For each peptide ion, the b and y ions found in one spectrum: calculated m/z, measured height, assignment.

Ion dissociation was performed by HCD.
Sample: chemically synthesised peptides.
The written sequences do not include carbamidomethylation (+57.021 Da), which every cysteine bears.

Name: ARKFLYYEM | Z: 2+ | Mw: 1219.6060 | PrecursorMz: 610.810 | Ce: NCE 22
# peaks
150.058: 86 y1
228.146: 18 b2
279.101: 114 y2
356.240: 20 b3
442.164: 84 y3
471.763: 141 b7++
503.309: 28 b4
536.285: 999 b8++
605.228: 57 y4
616.393: 133 b5
718.312: 16 y5
779.456: 256 b6
942.520: 300 b7
1071.562: 99 b8
$$$$

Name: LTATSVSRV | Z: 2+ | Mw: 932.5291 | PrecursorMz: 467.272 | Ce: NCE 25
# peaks
215.139: 370 b2
274.187: 13 y2
286.176: 12 b3
324.687: 19 y6++
360.206: 8 y7++
361.219: 93 y3
387.224: 38 b4
408.732: 19 b8++
410.730: 24 y8++
460.288: 110 y4
474.256: 6 b5
547.320: 328 y5
648.367: 439 y6
719.405: 999 y7
820.452: 244 y8
$$$$

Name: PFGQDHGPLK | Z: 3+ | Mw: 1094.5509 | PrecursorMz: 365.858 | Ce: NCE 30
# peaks
147.113: 999 y1
245.128: 224 b2
260.197: 164 y2
276.169: 126 y5++
302.150: 79 b3
333.682: 48 y6++
341.651: 268 b6++
357.250: 217 y3
370.162: 489 b7++
397.711: 55 y7++
414.271: 795 y4
418.688: 151 b8++
426.222: 642 y8++
430.208: 36 b4
499.756: 480 y9++
545.235: 159 b5
551.330: 315 y5
666.357: 314 y6
682.294: 41 b6
739.316: 230 b7
794.416: 77 y7
851.437: 378 y8
$$$$

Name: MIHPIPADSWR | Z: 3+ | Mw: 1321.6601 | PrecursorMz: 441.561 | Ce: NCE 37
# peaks
175.119: 525 y1
361.198: 151 y2
366.177: 93 y6++
382.191: 999 b3
448.230: 939 y3
479.243: 158 b4
563.257: 636 y4
592.328: 378 b5
634.294: 650 y5
731.347: 410 y6
844.431: 22 y7
941.484: 73 y8
$$$$

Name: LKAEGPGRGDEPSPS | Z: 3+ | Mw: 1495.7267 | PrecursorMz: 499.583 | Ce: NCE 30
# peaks
106.050: 16 y1
203.103: 999 y2
242.186: 103 b2
290.135: 13 y3
313.223: 31 b3
387.187: 9 y4
433.746: 14 b9++
442.266: 35 b4
491.259: 54 b10++
499.287: 14 b5
555.781: 213 b11++
604.307: 64 b12++
647.823: 517 b13++
981.511: 11 b10
1055.475: 21 y11
1110.554: 29 b11
$$$$

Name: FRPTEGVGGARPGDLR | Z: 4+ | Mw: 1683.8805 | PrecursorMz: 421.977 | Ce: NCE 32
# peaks
175.119: 255 y1
279.156: 26 y5++
288.203: 861 y2
300.167: 28 y9+++
304.177: 87 b2
316.164: 26 b5++
344.674: 53 b6++
357.206: 59 y6++
392.725: 39 y7++
394.208: 45 b7++
421.236: 125 y8++
422.719: 119 b8++
449.746: 999 y9++
460.251: 29 y4
499.281: 41 y10++
502.277: 112 b4
513.278: 33 y15+++
527.791: 150 y11++
557.304: 98 y5
631.320: 82 b5
688.341: 479 b6
$$$$

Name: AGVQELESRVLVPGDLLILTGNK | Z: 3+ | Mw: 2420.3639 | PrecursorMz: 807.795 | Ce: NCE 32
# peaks
129.066: 18 b2
147.113: 67 y1
228.134: 196 b3
261.156: 63 y2
318.177: 115 y3
356.193: 91 b4
419.225: 231 y4
485.235: 68 b5
485.751: 733 b9++
532.309: 319 y5
535.285: 308 b10++
570.835: 619 y11++
591.828: 89 b11++
598.320: 37 b6
645.393: 279 y6
727.362: 28 b7
758.477: 186 y7
848.012: 51 y16++
871.561: 111 y8
912.533: 105 y17++
969.075: 155 y18++
970.495: 128 b9
986.588: 87 y9
1033.596: 182 y19++
1043.609: 167 y10
1069.564: 225 b10
1097.626: 102 y20++
1140.662: 999 y11
1182.648: 321 b11
1239.731: 85 y12
1281.716: 568 b12
$$$$

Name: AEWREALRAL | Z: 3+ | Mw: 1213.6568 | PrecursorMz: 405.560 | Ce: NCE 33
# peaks
132.102: 61 y1
201.087: 72 b2
203.139: 41 y2
272.137: 3 b4++
359.240: 49 y3
414.756: 78 y7++
472.324: 79 y4
506.770: 67 b8++
507.796: 999 y8++
543.267: 31 b4
543.361: 84 y5
572.317: 367 y9++
672.404: 133 y6
$$$$

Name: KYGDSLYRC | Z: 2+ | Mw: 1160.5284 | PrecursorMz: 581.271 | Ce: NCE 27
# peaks
179.048: 58 y1
292.166: 192 b2
335.150: 47 y2
349.187: 28 b3
464.214: 202 b4
492.251: 148 b8++
498.213: 90 y3
517.224: 44 y8++
551.246: 15 b5
611.297: 68 y4
664.330: 33 b6
698.329: 385 y5
813.356: 96 y6
827.393: 28 b7
870.377: 895 y7
983.495: 11 b8
1033.441: 999 y8
$$$$

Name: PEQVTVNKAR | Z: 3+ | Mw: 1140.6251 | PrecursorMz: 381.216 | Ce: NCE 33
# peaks
175.119: 442 y1
227.103: 302 b2
244.651: 100 y4++
246.156: 413 y2
355.161: 874 b3
374.251: 411 y3
454.230: 394 b4
488.294: 999 y4
555.277: 162 b5
587.362: 393 y5
688.410: 659 y6
787.478: 273 y7
$$$$